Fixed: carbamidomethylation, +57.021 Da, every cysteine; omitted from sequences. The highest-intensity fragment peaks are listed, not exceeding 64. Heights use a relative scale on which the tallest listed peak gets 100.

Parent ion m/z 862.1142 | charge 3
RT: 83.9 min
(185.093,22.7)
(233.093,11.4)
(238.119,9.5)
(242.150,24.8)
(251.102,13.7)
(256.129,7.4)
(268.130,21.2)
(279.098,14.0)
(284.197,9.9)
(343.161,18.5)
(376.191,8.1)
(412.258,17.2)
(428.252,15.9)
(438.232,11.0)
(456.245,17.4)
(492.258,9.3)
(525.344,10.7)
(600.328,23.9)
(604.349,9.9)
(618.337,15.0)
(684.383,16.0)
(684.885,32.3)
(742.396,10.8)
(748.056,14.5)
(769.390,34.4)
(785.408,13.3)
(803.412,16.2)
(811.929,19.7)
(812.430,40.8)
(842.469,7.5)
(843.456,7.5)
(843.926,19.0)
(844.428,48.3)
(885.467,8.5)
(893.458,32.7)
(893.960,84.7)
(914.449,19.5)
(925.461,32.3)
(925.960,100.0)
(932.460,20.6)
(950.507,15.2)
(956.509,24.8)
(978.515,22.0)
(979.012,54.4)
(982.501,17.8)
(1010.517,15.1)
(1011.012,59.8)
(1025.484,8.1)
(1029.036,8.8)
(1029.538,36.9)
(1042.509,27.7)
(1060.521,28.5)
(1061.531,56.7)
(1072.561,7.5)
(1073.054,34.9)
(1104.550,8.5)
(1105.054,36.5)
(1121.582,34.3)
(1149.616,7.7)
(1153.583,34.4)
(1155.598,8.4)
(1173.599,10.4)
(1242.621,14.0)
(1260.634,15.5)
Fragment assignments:
284.197 → b(3)
412.258 → b(4)
525.344 → b(5)
618.337 → y(5)
803.412 → y(7)
885.467 → b(9)
914.449 → y(8)-18
932.460 → y(8)
956.509 → b(10)
1042.509 → y(9)-18
1060.521 → y(9)
1155.598 → y(10)-18
1173.599 → y(10)
1242.621 → y(11)-18
1260.634 → y(11)
Sequence: AVLQITSDGAPSALSIQENAW[Oxidation]GLAR
Probability: 0.35
Other contenders: none
Neutral mass: 2583.321 Da

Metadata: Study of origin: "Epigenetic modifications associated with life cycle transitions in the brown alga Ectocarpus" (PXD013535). The sample was obtained from Ectocarpus siliculosus. Sample details: strain: Ec32; material: histones from isolated nuclei; extract: acid-extracted histones, SDS-PAGE gel band, protease digest. Enzyme: trypsin. The measurements used Q Exactive HF-X as the mass spectrometer and HCD for fragmentation.